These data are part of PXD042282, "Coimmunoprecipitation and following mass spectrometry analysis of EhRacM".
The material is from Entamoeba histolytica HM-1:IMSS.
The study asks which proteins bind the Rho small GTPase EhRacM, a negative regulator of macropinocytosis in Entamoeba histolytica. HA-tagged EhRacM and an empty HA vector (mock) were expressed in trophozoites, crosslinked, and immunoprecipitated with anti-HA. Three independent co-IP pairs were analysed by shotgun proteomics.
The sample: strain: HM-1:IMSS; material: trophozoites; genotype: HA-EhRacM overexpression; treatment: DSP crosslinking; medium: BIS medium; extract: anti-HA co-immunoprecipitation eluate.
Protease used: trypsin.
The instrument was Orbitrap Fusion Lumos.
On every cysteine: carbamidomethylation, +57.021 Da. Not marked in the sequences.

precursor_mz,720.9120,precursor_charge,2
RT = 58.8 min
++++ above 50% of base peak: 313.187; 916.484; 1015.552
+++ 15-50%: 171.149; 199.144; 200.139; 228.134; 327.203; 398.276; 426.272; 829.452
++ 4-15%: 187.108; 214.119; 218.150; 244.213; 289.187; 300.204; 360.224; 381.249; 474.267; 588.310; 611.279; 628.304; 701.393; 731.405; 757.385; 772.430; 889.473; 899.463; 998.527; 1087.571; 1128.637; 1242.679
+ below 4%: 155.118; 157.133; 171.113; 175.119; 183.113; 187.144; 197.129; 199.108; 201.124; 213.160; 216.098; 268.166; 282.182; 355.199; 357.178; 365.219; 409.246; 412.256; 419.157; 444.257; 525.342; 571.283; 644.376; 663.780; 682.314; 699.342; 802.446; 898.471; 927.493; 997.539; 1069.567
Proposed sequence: VVNIVSGALNNAAAK - 0.99
Elemental formula: C62H109N19O20 | Precursor error: -0.1 ppm | Explained intensity: 83% | Bond coverage: 12 of 14 | Observed mass: 1439.809 Da
Assignments: 171.149 a2, 187.108 int VS, 199.144 b2, 200.139 y2-H2O, 201.124 y2-NH3, 213.160 int IV, 214.119 int VN, 216.098 int SGA, 218.150 y2, 228.134 int NI, 289.187 y3, 313.187 b3, 327.203 int VNI, 360.224 y4, 398.276 a4, 409.246 b4-NH3, 426.272 b4, 474.267 y5, 525.342 b5, 571.283 y6-NH3, 588.310 y6, 701.393 y7, 772.430 y8, 829.452 y9, 898.471 y10-H2O, 899.463 y10-NH3, 916.484 y10, 997.539 y11-H2O, 998.527 y11-NH3, 1015.552 y11, 1128.637 y12, 1242.679 y13